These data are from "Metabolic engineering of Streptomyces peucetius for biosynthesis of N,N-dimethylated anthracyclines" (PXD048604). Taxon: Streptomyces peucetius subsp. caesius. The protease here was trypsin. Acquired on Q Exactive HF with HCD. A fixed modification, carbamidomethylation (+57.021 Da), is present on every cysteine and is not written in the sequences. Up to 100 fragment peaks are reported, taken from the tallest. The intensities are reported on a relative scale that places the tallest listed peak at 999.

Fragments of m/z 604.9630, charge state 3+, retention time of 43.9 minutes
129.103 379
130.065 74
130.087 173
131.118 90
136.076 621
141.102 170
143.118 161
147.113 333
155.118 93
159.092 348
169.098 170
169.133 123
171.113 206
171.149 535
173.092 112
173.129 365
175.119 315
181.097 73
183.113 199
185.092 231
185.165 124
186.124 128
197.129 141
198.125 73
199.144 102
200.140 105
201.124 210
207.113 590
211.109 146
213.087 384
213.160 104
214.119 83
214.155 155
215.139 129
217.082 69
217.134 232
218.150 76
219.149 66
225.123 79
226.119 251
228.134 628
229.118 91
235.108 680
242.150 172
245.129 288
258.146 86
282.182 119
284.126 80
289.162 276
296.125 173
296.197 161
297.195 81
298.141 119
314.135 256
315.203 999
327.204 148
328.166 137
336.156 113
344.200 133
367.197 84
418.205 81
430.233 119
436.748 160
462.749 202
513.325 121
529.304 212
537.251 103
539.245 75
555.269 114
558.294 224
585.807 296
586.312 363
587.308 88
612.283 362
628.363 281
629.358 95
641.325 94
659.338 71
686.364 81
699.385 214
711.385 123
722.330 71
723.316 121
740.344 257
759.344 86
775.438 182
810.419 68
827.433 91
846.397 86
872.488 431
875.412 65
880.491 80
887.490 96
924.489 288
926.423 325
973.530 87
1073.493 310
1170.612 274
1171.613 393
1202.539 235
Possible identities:
* VVPDTVEFWQGHENR (almost certain, 99%)
PTMs: none | Calculated monoisotopic mass: 1811.8591 Da | Share of listed intensity explained: 19% | Bond coverage: 11 of 14 | Source protein: Pyridoxine/pyridoxamine 5'-phosphate oxidase (pdxH, A0ABY6IL88) | Position in protein: 172-186 | Residues whose order the peaks leave open: D4-V6
Peak assignments: [(159.092, "imm(W)"), (171.149, "a2"), (175.119, "y1"), (199.144, "b2"), (289.162, "y2"), (296.197, "b3"), (418.205, "y3"), (537.251, "y8++"), (555.269, "y4"), (612.283, "y5"), (722.330, "y6-H2O"), (723.316, "y6-NH3"), (740.344, "y6"), (759.344, "y12++"), (926.423, "y7"), (1073.493, "y8"), (1202.539, "y9")]